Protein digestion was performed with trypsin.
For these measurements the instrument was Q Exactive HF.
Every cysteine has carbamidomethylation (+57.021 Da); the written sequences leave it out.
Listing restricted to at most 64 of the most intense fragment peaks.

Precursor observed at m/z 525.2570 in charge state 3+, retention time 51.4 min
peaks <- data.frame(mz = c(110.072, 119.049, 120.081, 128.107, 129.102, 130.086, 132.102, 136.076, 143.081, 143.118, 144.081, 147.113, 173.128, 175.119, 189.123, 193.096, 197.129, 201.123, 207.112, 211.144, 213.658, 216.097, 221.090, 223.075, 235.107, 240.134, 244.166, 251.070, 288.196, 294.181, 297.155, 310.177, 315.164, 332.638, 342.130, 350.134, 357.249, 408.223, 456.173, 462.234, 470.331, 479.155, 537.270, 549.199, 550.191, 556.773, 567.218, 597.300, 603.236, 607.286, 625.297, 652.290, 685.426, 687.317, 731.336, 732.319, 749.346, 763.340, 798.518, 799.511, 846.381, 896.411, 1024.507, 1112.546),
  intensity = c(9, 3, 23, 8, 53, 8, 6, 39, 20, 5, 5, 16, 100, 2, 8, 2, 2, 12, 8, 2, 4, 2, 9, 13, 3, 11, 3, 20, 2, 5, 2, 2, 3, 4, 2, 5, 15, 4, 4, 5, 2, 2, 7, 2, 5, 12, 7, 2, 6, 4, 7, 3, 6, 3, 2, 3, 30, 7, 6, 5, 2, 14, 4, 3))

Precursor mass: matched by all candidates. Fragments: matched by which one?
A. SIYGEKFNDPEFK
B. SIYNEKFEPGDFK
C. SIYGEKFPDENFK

C, which is SIYGEKFPDENFK. The b and y ion matches total 7 for A, 4 for B and 10 for C.

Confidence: confident, 99%
Fragment matches: 120.081: imm F, 129.102: y1-H2O, 130.086: y1-NH3, 136.076: imm Y, 147.113: y1, 173.128: a2, 193.096: internal YG-CO, 201.123: b2, 221.090: internal YG, 294.181: y2, 297.155: internal GEK-H2O, 315.164: internal GEK, 342.130: internal PDE, 350.134: internal YGE, 408.223: y3, 456.173: internal PDEN, 462.234: internal GEKF, 537.270: y4, 603.236: internal PDENF, 652.290: y5, 687.317: y11(2+), 731.336: y6-H2O, 732.319: y6-NH3, 749.346: y6, 896.411: y7, 1024.507: y8